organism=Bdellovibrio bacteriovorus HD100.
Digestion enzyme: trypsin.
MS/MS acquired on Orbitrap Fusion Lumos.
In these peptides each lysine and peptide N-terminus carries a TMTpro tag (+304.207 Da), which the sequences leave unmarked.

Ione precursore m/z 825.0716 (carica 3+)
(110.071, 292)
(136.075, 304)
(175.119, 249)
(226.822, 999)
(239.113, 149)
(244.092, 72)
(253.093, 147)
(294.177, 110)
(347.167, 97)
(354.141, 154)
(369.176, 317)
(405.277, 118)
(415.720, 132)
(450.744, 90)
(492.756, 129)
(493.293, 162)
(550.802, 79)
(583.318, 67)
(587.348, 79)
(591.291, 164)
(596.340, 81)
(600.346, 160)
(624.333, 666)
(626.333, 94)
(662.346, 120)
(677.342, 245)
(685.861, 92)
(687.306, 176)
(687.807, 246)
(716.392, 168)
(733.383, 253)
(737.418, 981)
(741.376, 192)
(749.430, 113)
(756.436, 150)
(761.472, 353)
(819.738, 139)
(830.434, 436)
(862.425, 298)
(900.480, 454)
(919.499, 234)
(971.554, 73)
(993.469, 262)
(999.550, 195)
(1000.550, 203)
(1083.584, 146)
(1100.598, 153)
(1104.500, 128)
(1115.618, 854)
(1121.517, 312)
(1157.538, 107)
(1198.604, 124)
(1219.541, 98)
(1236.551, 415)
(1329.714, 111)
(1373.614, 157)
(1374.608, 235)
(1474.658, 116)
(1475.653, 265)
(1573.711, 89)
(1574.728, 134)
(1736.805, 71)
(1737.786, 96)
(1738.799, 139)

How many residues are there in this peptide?
It has 19 residues.

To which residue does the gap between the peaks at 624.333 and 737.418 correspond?
Gap: 113.085 | Match: leucine or isoleucine (L/I) | Residue mass: 113.084

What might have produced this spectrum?
STMIYVTHDQMEATTLGDR
Estimated probability: 99%

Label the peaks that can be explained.
- y1, 175.119
- y3, 347.167
- y6, 662.346
- y7, 733.383
- y8, 862.425
- y9, 993.469
- y10, 1121.517
- y11, 1236.551
- y12, 1373.614
- y12++, 687.306
- y13, 1474.658
- y14, 1573.711
- b2, 493.293
- b3, 624.333
- b4, 737.418
- b5, 900.480
- b6, 999.550
- b7, 1100.598
- y10-NH3, 1104.500
- a3, 596.340
- a6, 971.554
- int TH, 239.113
- int DQ, 244.092
- int HD, 253.093
- int THD, 354.141
- immonium H, 110.071
- immonium Y, 136.075
- y12++ 13C, 687.807
- b6 13C, 1000.550
- y12 13C, 1374.608
- y14 13C, 1574.728

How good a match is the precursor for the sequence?
The expected m/z is 825.0723, making the error -0.8 ppm.

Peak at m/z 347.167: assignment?
The ion y3 gives the peak at m/z 347.167; it corresponds to the last 3 residues (GDR), charge 1+.

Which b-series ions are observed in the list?
b2, b3, b4, b5, b6 and b7.